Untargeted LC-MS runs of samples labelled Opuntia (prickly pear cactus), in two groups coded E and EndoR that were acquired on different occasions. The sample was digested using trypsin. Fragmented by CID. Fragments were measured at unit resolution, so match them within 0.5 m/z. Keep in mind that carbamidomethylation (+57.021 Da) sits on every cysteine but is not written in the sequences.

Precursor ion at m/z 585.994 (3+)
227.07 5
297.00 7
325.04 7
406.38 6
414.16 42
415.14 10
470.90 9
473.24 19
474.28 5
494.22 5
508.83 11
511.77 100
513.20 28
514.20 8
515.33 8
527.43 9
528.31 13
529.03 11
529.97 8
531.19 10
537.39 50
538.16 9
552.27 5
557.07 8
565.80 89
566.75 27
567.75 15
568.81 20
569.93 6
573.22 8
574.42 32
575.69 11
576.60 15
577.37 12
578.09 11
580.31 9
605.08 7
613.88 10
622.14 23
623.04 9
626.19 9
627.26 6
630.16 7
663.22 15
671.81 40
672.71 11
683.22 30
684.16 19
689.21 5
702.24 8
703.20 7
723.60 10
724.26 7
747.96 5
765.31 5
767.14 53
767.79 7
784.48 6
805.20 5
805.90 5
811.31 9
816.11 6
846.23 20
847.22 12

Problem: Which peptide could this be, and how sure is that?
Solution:
1) KM[+15.9949]VDVLNEQGIVPGIK - near certain

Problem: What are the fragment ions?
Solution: b10^2+ 565.80, b9^2+ 537.39, y4 414.16, b12^2+ 671.81, y7 683.22, y5 513.20, b11^2+ 622.14, y4 13C 415.14, y8 811.31, y9^2+ 470.90, y6 626.19, b6 702.24, y5 13C 514.20, y8^2+ 406.38

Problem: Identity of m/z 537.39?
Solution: m/z 537.39 is assigned as b9^2+, that is, the first 9 residues (KMVDVLNEQ), charge 2+.